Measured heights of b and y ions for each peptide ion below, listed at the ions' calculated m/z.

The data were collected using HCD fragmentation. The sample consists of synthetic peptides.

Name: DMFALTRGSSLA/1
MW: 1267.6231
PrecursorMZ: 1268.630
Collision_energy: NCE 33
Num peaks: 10
247.075 9 b2
394.143 34 b3
465.180 41 b4
578.264 13 b5
679.312 6 b6
691.373 5 y7
835.413 23 b7
1066.499 6 b10
1153.603 100 y11
1179.583 12 b11

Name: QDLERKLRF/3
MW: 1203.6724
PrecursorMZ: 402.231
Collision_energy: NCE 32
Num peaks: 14
166.086 6 y1
218.139 1 y3^2
244.093 2 b2
282.187 2 y4^2
322.187 10 y2
357.177 1 b3
360.237 55 y5^2
424.759 97 y6^2
435.271 27 y3
481.301 100 y7^2
520.304 2 b8^2
538.814 72 y8^2
563.366 17 y4
642.321 3 b5

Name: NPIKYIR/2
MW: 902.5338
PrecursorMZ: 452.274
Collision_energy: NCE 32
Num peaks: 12
175.119 17 y1
212.103 7 b2
288.203 9 y2
290.184 3 y4^2
325.187 13 b3
346.726 5 y5^2
395.253 84 y6^2
451.266 54 y3
579.361 100 y4
616.345 1 b5
692.445 40 y5
789.498 13 y6

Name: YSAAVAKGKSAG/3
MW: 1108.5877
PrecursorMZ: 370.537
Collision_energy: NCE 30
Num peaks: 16
147.076 12 y2
234.108 8 y3
251.103 8 b2
274.164 10 y6^2
309.682 21 y7^2
322.140 5 b3
359.216 37 y8^2
362.203 11 y4
394.735 65 y9^2
419.225 49 y5
430.253 34 y10^2
473.769 50 y11^2
547.320 50 y6
618.357 100 y7
717.425 39 y8
788.462 29 y9

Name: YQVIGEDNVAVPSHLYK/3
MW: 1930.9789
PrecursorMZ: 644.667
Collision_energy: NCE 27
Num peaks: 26
147.113 6 y1
292.129 59 b2
310.176 4 y2
372.706 16 y6^2
391.198 25 b3
422.240 4 y7^2
423.260 1 y3
457.758 2 y8^2
504.282 8 b4
560.319 2 y4
621.828 3 y11^2
647.351 3 y5
686.349 3 y12^2
690.346 4 b6
714.859 16 y13^2
744.404 100 y6
771.402 22 y14^2
805.373 5 b7
811.912 8 b15^2
820.936 31 y15^2
843.472 21 y7
914.509 42 y8
919.416 22 b8
1018.484 6 b9
1089.521 8 b10
1242.648 2 y11

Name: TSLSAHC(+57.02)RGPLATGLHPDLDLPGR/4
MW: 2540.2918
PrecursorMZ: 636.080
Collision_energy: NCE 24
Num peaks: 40
175.119 2 y1
189.087 21 b2
302.171 3 b3
329.193 7 y3
389.203 4 b4
441.738 100 y8^2
457.219 6 b8^2
460.240 2 b5
485.730 5 b9^2
510.267 6 y9^2
553.951 24 b16^3
557.304 9 y5
590.798 3 b11^2
595.320 3 y11^2
595.664 3 y17^3
597.299 6 b6
624.644 18 b18^3
626.317 5 b12^2
645.844 4 y12^2
649.007 21 y18^3
662.339 6 b19^3
670.388 13 y6
676.841 1 b13^2
681.362 5 y13^2
694.694 43 y19^3
700.681 26 b20^3
705.351 7 b14^2
718.373 32 y20^3
737.904 2 y14^2
747.383 87 y21^3
757.330 1 b7
761.893 21 b15^2
785.078 51 y22^3
785.415 70 y7
786.431 10 y15^2
789.734 1 b23^3
814.089 7 y23^3
814.941 3 y16^2
830.423 57 b16^2
882.468 25 y8

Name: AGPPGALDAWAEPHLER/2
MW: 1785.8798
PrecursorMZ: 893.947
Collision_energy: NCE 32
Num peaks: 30
175.119 5 y1
226.119 9 b3
304.162 3 y2
323.171 7 b4
380.193 5 b5
417.246 3 y3
451.230 9 b6
554.305 2 y4
564.314 6 b7
651.357 37 y5
679.341 3 b8
704.354 1 y12^2
732.865 1 y13^2
750.378 3 b9
780.400 9 y6
781.392 13 y14^2
829.918 100 y15^2
851.437 20 y7
858.429 4 y16^2
936.457 2 b10
1007.495 1 b11
1037.516 16 y8
1108.553 19 y9
1136.537 2 b12
1223.580 18 y10
1336.664 12 y11
1370.649 1 b14
1407.702 4 y12
1464.723 6 y13
1561.776 15 y14

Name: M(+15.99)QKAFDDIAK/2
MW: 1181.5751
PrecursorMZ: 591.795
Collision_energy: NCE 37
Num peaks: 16
147.113 100 y1
218.150 88 y2
276.101 29 b2
331.234 34 y3
404.196 12 b3
426.681 15 b7^2
446.261 15 y4
475.233 15 b4
561.288 15 y5
622.302 8 b5
708.356 20 y6
737.329 10 b6
779.393 45 y7
852.356 40 b7
907.488 27 y8
965.440 5 b8

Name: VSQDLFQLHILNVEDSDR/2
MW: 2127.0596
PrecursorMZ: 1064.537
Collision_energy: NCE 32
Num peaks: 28
175.119 56 y1
377.178 55 y3
430.193 29 b4
492.205 21 y4
543.277 10 b5
599.297 7 y10^2
621.247 17 y5
690.346 10 b6
720.316 13 y6
793.402 10 y13^2
818.404 12 b7
834.359 40 y7
849.944 19 y14^2
907.458 6 y15^2
931.488 8 b8
947.443 82 y8
971.487 6 y16^2
1015.003 15 y17^2
1060.527 55 y9
1068.547 30 b9
1181.631 23 b10
1197.586 100 y10
1294.715 12 b11
1310.670 49 y11
1408.758 7 b12
1438.729 24 y12
1507.827 5 b13
1585.797 20 y13

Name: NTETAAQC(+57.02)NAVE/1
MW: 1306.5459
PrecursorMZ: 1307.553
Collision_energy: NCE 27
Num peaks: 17
216.098 9 b2
345.140 4 b3
432.209 3 y4
446.188 13 b4
517.225 23 b5
588.262 37 b6
592.240 20 y5
716.321 36 b7
720.298 32 y6
791.335 21 y7
862.372 9 y8
876.352 29 b8
963.420 10 y9
990.395 17 b9
1061.432 100 b10
1092.463 4 y10
1160.500 37 b11

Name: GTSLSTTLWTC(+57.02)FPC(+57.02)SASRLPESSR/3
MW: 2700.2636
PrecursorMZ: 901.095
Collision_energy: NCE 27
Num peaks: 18
159.076 3 b2
175.119 3 y1
246.108 5 b3
349.183 5 y3
359.193 3 b4
446.225 4 b5
575.278 3 y5
673.828 14 y12^2
747.362 12 y13^2
827.377 23 y14^2
877.901 58 y15^2
970.941 100 y16^2
1027.483 45 y17^2
1078.007 36 y18^2
1128.530 40 y19^2
1172.047 48 y20^2
1228.589 6 y21^2
1272.104 5 y22^2

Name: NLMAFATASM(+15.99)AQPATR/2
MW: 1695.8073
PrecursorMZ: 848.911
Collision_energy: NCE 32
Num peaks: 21
175.119 14 y1
228.134 53 b2
276.167 7 y2
359.175 57 b3
430.212 25 b4
439.213 2 y8^2
444.257 100 y4
572.315 17 y5
577.280 11 b5
643.352 20 y6
648.317 6 b6
749.365 4 b7
790.388 12 y7
820.402 2 b8
877.420 41 y8
948.457 35 y9
1049.504 58 y10
1120.542 51 y11
1267.610 43 y12
1338.647 32 y13
1469.688 11 y14

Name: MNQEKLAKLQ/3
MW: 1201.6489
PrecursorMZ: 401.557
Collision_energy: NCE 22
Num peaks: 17
147.076 5 y1
246.091 3 b2
260.160 2 y2
286.692 4 y5^2
350.739 2 y6^2
372.689 2 b6^2
374.149 1 b3
388.255 2 y3
415.261 2 y7^2
459.293 10 y4
479.290 10 y8^2
503.192 3 b4
528.797 3 b9^2
536.311 100 y9^2
572.377 8 y5
631.287 2 b5
829.514 1 y7